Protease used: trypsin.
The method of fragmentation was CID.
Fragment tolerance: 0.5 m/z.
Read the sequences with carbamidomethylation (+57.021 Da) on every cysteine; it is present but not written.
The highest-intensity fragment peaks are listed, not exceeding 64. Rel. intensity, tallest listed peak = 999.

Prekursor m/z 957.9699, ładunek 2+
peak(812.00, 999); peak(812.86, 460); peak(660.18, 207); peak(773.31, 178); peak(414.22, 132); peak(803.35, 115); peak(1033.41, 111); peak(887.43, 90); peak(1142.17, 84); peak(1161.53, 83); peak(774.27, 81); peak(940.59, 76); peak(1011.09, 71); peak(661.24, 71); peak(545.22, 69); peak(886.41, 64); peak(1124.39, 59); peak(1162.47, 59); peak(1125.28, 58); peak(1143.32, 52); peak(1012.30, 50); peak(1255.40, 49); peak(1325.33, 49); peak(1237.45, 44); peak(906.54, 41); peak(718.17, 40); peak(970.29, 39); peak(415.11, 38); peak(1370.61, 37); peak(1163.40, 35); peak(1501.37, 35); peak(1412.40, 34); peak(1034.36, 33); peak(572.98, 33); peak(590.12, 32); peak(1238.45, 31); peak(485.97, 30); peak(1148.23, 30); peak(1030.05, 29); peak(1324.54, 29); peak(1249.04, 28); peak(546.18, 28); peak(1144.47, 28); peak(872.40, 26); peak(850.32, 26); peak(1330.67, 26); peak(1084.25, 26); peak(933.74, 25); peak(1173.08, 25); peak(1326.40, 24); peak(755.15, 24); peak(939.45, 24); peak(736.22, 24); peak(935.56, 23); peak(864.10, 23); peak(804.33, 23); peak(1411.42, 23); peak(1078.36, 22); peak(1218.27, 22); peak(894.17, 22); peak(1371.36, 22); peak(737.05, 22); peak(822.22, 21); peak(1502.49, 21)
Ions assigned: 414.22 = y4, 415.11 = y4 isotope, 545.22 = y5, 546.18 = y5 isotope, 660.18 = y6, 661.24 = y6 isotope, 736.22 = b6-H2O, 773.31 = y7, 774.27 = y7 isotope, 803.35 = y14-H2O^2 or y14-NH3^2, 812.00 = y14^2, 886.41 = y8, 1033.41 = y9, 1034.36 = y9 isotope, 1124.39 = b9-H2O, 1161.53 = y10, 1162.47 = y10 isotope, 1237.45 = b10-H2O, 1324.54 = y11, 1370.61 = b11
Putative peptide: EYPNSYQFIIDMPGLK
Match confidence: 99%
Modified residues: none
Formula: C89H131N19O26S
Error: +1.0 ppm
Intensity explained: 55%
Bond coverage: 9 of 15
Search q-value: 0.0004
Precursor neutral mass: 1913.925 Da
Residues the ladder does not order: E1-Y2, P3-S5, P13-K16